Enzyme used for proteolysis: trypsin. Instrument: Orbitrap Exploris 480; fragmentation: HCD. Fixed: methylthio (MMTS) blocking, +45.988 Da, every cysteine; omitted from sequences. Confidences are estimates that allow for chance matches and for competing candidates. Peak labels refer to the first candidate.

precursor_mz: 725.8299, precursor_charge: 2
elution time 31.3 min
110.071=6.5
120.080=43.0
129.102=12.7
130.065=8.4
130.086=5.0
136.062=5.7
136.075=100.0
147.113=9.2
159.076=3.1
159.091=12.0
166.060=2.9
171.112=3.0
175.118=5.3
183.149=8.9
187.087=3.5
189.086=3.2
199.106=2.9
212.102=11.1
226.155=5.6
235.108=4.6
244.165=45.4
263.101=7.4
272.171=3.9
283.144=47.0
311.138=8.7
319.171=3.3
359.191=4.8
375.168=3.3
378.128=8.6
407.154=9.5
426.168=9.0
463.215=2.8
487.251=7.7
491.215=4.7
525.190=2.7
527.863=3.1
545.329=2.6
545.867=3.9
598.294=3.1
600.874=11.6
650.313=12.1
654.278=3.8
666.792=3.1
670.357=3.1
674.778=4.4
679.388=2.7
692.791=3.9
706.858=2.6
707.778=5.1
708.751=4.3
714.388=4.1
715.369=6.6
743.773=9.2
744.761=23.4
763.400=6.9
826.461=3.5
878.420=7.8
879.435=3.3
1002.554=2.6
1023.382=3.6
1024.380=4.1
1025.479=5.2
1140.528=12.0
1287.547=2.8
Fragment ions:
y1 +K	147.113
y2 +P	244.165
y3 +D	359.191
y5 +GA	487.251
y6 +Y	650.313
y7 +I	763.400
y8 +D	878.420
y9 +F	1025.479
y10 +D	1140.528
b2 +YF	311.138
b3 +D	426.168
y1-H2O	129.102
y1-NH3	130.086
y2-H2O	226.155
a2	283.144
internal FD-CO	235.108
internal FD	263.101
internal DFD	378.128
internal YGAD	407.154
internal DFDI	491.215
immonium F	120.080
immonium Y	136.075
Best candidate: YFDFDIYGADPK, probability 99%
Chemical formula: C70H91N13O21
Share of listed intensity explained: 64%
Backbone bonds with an ion: 9 of 11
Measured neutral mass: 1449.645 Da
Order not fixed by the main ion series: Y1-F2, G8-A9